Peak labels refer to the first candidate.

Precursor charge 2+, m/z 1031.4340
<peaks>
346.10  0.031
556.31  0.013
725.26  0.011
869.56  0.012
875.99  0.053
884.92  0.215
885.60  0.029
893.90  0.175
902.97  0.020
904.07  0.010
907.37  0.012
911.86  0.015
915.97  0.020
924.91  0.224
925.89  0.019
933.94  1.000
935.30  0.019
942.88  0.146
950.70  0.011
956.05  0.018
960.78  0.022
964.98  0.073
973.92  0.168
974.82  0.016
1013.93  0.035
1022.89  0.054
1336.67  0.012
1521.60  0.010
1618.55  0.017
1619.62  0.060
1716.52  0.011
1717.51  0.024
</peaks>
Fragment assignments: no ion series assigned
Ranking: none found

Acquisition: Organism: Homo sapiens. Recorded for this sample: material: liver biopsy; clinical group: chronic hepatitis C virus infection; treatment: before and after direct-acting antiviral therapy mixed in TMT plex. Acquired on Orbitrap Fusion. Fragments were measured at unit resolution, so match them within 0.5 m/z.